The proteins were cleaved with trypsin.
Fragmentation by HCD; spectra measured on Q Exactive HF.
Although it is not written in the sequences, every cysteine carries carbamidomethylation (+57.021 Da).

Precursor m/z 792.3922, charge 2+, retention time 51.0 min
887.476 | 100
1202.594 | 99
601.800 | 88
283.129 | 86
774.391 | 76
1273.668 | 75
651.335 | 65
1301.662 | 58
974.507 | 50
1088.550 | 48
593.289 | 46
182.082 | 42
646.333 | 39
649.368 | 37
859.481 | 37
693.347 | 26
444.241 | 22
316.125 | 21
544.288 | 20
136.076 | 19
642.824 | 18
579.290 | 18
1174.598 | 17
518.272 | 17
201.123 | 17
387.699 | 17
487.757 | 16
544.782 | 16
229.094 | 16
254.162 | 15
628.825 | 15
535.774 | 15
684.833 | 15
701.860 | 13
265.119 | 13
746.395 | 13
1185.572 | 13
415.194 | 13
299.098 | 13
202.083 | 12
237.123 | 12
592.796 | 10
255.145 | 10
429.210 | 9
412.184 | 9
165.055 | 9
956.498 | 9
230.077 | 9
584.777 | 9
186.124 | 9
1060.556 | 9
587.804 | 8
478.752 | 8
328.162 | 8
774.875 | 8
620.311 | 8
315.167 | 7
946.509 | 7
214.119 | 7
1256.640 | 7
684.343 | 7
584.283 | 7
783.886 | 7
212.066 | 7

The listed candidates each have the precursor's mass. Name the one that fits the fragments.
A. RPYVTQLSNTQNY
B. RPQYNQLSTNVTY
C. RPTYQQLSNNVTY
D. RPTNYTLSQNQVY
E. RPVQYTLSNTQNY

RPTYQQLSNNVTY (C). Matched b and y fragment ions: 3 for A, 10 for B, 18 for C, 3 for D and 3 for E.

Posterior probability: 0.99
Fragment assignments: {"136.076": "imm(Y)", "182.082": "y1", "186.124": "internal NV-CO", "201.123": "internal LS", "202.083": "internal SN", "214.119": "internal NV", "229.094": "internal NN", "254.162": "b2", "265.119": "y2-H2O", "283.129": "y2", "315.167": "internal LSN", "316.125": "internal SNN", "328.162": "internal NNV", "387.699": "b6++", "415.194": "internal SNNV", "429.210": "internal LSNN", "444.241": "b7++", "478.752": "b8-H2O++", "487.757": "b8++", "518.272": "b4", "535.774": "b9-H2O++", "544.782": "b9++", "592.796": "b10-H2O++", "593.289": "b10-NH3++", "601.800": "b10++", "642.824": "b11-NH3++", "646.333": "b5", "651.335": "b11++", "693.347": "b12-NH3++", "701.860": "b12++", "746.395": "a6", "774.391": "b6", "783.886": "precursor-NH3++", "859.481": "a7", "887.476": "b7", "946.509": "a8", "956.498": "b8-H2O", "974.507": "b8", "1060.556": "a9", "1088.550": "b9", "1174.598": "a10", "1185.572": "b10-NH3", "1202.594": "b10", "1273.668": "a11", "1301.662": "b11"}